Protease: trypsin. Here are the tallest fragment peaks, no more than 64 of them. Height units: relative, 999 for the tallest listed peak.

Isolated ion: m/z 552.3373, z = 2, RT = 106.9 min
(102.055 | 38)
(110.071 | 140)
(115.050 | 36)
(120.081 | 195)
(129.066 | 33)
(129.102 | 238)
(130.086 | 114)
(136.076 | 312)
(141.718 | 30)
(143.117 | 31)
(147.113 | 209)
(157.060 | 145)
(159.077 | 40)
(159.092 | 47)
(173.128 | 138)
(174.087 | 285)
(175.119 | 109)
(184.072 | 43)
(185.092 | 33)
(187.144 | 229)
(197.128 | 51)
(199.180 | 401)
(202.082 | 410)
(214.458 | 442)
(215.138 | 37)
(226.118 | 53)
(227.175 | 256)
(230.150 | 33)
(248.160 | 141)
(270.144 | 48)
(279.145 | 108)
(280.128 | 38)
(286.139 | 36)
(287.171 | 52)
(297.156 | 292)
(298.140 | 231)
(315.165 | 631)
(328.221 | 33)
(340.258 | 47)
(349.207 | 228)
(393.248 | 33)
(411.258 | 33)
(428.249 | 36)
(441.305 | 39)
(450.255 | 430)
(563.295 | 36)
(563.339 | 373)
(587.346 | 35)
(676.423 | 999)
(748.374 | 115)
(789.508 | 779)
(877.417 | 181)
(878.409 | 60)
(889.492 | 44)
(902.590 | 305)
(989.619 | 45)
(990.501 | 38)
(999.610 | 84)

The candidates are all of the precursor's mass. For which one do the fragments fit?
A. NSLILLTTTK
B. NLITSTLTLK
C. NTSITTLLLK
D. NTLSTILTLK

Result: A, NSLILLTTTK. In terms of matched b and y ions, the counts are 12 for A, 2 for B, 2 for C and 2 for D.

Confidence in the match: very high
Peak labels: y1-H2O = 129.102, y1-NH3 = 130.086, y1 = 147.113, a2 = 174.087, b2-H2O = 184.072, int(LT-CO) = 187.144, int(LT-H2O) = 197.128, int(LI-CO) = 199.180, b2 = 202.082, int(LT) = 215.138, int(LI) = 227.175, y2-H2O = 230.150, y2 = 248.160, a3 = 287.171, b3-H2O = 297.156, b3-NH3 = 298.140, b3 = 315.165, int(LLT) = 328.221, int(LIL) = 340.258, y3 = 349.207, b4 = 428.249, int(ILLT) = 441.305, y4 = 450.255, y5 = 563.339, y6 = 676.423, y7 = 789.508, y8 = 902.590, y9 = 989.619